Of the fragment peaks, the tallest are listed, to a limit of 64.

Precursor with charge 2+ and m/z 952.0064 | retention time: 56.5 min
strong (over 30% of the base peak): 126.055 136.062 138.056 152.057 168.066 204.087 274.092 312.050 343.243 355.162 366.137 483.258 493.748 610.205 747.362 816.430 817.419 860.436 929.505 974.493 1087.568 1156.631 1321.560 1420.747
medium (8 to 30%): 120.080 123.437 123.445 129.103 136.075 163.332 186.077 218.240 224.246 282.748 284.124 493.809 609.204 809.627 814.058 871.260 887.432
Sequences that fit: {"APDAKSFVLNLGKDSNNL": 0.90}
Formula: C83H135N23O28
Mass error: +7.1 ppm
Intensity explained: 35%
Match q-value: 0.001
Precursor neutral mass: 1901.998 Da
Order taken from the database: A1-D3, S6-V8, G12-L18
Peaks accounted for: y7 = 747.362, y8 = 860.436, y9 = 974.493, y10 = 1087.568, y13 = 1420.747, b3 = 284.124, b4 = 355.162, b5 = 483.258, b8 = 816.430, b9 = 929.505, b11 = 1156.631, F immonium = 120.080

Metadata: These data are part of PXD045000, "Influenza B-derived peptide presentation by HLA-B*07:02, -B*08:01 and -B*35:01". Material from Homo sapiens was analysed. Experimental condition: strain: C1R.B*35:01; material: B-lymphoblastoid cells; genotype: transfected with HLA-B*35:01; treatment: uninfected; extract: HLA class I peptides immunopurified with W6/32 antibody; fraction: pool 6. Protease digestion: not performed. Data were collected on Q Exactive.